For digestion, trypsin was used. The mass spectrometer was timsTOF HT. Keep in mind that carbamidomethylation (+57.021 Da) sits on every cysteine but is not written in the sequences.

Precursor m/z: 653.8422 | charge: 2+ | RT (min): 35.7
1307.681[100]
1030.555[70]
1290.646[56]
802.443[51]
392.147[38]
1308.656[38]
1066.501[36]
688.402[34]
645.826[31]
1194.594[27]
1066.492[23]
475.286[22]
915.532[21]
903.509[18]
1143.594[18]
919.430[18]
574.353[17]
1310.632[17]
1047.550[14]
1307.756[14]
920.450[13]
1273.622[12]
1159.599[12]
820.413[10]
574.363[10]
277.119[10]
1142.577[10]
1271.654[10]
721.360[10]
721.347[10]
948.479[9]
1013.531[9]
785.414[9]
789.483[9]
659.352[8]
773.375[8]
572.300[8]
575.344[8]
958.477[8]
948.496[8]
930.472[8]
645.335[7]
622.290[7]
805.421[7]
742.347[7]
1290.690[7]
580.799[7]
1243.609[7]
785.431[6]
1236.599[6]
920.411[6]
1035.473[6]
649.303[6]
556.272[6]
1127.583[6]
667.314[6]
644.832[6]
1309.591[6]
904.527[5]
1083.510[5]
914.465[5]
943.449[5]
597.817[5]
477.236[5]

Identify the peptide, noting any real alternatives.
FEDLNNVNTLK
Estimated probability: 99%

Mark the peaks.
y9 at 1030.555; y7 at 802.443; b3 at 392.147; y6 at 688.402; y4 at 475.286; y8 at 915.532; y5 at 574.353; y10 at 1159.599; b2 at 277.119; y10-NH3 at 1142.577; y9-NH3 at 1013.531; y7-NH3 at 785.414; precursor-H2O 2+ isotope at 645.335; precursor-H2O 2+ at 644.832

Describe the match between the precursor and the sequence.
Error +10.2 ppm vs. calculated m/z 653.8355.

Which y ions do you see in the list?
y4, y5, y6, y7, y8, y9 and y10.

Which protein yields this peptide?
Fructose-bisphosphate aldolase (D1632_02470, A0A3M7LDN2), residues 346 to 356; number of other genes with the same peptide: 1.

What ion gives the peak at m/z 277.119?
The peak at m/z 277.119 belongs to b2, i.e. the first 2 residues (FE), charge 1+.